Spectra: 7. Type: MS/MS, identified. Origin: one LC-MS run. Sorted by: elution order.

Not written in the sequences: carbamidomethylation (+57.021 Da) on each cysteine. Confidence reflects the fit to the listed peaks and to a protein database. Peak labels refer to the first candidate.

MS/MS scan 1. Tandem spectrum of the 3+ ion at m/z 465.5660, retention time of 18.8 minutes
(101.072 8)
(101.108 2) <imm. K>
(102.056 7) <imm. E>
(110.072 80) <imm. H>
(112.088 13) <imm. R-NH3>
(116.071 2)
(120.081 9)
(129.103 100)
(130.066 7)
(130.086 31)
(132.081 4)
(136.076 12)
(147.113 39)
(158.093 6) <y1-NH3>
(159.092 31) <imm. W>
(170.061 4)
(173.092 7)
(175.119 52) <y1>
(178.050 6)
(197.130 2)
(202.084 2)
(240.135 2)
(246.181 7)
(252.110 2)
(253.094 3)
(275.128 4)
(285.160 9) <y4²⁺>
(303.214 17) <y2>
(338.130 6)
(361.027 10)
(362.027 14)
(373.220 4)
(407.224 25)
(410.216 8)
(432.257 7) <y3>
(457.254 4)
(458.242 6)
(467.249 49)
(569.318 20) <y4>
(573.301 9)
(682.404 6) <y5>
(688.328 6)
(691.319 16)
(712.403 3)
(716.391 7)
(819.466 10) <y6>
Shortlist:
1. WDHHHIHEKR (confidence 99%)
Chemical formula: C62H87N23O15
Calculated monoisotopic mass: 1393.6752 Da

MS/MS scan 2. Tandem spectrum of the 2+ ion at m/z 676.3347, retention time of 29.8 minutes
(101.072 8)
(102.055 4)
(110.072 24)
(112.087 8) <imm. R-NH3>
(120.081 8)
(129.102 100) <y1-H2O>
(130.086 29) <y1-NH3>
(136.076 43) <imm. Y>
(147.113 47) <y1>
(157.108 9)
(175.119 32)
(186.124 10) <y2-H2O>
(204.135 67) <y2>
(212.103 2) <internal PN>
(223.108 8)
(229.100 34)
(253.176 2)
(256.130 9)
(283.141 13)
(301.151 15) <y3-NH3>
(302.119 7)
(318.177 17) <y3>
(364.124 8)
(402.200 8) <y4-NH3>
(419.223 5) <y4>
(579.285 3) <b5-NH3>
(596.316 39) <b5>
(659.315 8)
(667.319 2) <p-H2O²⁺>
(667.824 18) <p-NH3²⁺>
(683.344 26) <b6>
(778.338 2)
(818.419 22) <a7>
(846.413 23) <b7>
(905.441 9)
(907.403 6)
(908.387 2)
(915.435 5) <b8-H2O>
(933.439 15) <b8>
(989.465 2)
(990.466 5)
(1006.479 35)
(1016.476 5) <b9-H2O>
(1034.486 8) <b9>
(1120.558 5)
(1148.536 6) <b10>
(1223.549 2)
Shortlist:
1. RPNIDSYSTNGK (confidence 99%)
Chemical formula: C56H90N18O21
Calculated monoisotopic mass: 1350.6528 Da

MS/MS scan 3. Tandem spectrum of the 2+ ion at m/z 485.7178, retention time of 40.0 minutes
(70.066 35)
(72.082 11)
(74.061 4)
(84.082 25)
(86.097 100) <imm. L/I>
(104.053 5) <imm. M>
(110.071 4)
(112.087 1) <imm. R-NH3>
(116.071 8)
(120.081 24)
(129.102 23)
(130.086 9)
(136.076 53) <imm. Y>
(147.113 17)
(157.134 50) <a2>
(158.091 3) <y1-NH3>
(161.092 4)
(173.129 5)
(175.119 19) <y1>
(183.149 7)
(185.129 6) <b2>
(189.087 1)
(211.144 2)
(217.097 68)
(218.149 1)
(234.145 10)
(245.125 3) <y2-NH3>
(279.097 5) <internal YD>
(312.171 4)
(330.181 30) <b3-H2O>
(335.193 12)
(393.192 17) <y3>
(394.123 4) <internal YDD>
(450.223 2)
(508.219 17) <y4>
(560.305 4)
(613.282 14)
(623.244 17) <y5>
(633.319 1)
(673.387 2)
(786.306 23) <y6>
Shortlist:
1. ALYDDMSR (confidence 99%)
Chemical formula: C40H63N11O15S
Calculated monoisotopic mass: 969.4226 Da

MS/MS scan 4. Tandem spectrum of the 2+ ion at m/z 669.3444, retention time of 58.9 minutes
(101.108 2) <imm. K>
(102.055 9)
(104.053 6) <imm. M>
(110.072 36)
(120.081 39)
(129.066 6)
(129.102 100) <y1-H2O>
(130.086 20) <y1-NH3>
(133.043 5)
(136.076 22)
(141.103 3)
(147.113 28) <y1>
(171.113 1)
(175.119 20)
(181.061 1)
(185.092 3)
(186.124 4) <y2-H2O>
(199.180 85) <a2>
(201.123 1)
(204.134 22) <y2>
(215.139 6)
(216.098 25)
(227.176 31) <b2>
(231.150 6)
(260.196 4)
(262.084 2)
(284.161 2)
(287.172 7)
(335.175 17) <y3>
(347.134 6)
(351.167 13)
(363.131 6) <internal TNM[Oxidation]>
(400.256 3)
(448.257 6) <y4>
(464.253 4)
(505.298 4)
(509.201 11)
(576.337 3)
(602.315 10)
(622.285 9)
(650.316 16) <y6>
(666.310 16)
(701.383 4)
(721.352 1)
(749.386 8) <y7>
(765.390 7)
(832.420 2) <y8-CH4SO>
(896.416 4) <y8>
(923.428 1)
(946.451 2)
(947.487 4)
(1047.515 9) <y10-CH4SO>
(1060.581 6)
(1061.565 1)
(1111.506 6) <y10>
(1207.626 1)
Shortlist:
1. LITNM[Oxidation]VSDIMGK (confidence 98%)
Chemical formula: C56H100N14O19S2
Calculated monoisotopic mass: 1336.6731 Da

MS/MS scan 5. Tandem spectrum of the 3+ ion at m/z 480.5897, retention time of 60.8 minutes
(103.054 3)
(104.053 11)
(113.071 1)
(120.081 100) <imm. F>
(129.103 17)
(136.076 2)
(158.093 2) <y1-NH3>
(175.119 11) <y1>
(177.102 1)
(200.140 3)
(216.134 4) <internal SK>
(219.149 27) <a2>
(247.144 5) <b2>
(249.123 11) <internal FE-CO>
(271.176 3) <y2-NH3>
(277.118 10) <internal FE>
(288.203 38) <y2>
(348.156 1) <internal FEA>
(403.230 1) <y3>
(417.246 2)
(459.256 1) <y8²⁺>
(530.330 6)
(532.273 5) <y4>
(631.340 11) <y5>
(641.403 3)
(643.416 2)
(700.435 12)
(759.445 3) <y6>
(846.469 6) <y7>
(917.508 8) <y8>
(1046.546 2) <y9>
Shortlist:
1. FVFEASKVEDLR (confidence 99%)
Chemical formula: C66H102N16O20
Calculated monoisotopic mass: 1438.7456 Da
Probable second peptide in the scan: AGMGLIELR, charge 2, m/z 480.27; its peaks: y3 417.246, y4 530.330, y5 643.416, y6 700.435

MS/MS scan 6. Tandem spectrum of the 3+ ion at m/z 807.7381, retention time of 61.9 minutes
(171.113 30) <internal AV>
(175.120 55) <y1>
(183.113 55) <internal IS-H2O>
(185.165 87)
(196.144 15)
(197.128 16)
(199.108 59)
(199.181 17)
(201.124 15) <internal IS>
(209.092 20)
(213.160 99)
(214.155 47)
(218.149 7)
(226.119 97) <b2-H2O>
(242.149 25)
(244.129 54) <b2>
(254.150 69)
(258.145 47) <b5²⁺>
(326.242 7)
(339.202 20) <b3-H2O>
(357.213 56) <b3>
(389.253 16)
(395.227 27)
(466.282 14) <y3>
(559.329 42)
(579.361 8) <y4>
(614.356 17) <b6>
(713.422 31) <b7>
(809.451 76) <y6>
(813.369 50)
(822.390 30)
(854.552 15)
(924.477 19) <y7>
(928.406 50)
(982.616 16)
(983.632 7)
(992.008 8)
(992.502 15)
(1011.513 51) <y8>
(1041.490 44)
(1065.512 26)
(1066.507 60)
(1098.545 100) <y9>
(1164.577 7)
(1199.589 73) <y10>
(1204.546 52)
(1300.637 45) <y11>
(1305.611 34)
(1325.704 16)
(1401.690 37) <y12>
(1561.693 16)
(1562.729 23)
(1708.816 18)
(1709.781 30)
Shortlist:
1. DKISAVVFCTTTSSDTEIYKR (confidence 99%)
Chemical formula: C104H169N27O37S
Calculated monoisotopic mass: 2420.1893 Da

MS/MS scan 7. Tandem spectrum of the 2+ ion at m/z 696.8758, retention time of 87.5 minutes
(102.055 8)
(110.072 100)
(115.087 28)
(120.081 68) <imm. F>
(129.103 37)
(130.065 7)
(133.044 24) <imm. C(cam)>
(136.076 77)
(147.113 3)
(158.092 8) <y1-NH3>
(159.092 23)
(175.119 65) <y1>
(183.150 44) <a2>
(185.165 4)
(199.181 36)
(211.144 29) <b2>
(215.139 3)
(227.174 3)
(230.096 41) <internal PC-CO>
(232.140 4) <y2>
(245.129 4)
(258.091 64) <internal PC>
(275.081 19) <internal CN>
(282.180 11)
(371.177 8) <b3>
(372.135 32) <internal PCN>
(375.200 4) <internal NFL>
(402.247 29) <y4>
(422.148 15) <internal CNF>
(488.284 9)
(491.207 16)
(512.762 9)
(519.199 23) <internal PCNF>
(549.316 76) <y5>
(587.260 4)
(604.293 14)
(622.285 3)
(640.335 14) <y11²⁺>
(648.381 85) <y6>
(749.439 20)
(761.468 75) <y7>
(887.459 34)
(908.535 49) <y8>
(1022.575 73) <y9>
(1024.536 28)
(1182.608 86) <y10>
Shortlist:
1. LPCNFLVFGLGR (confidence 99%)
Chemical formula: C65H101N17O15S
Calculated monoisotopic mass: 1391.7384 Da

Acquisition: This sample is of Arabidopsis thaliana origin. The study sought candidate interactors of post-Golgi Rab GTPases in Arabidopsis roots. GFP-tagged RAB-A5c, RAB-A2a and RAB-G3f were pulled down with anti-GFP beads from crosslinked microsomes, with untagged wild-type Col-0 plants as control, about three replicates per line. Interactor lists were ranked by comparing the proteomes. The sample: strain: Col-0; material: roots; treatment: naphthyl acetic acid; dose: 5 µM; time: 3 days after treatment (17 days growth); medium: 0.3x Murashige and Skoog, 1% sucrose, liquid; extract: anti-GFP co-immunoprecipitation of crosslinked microsomes. For digestion, trypsin was used. The instrument used was Q Exactive.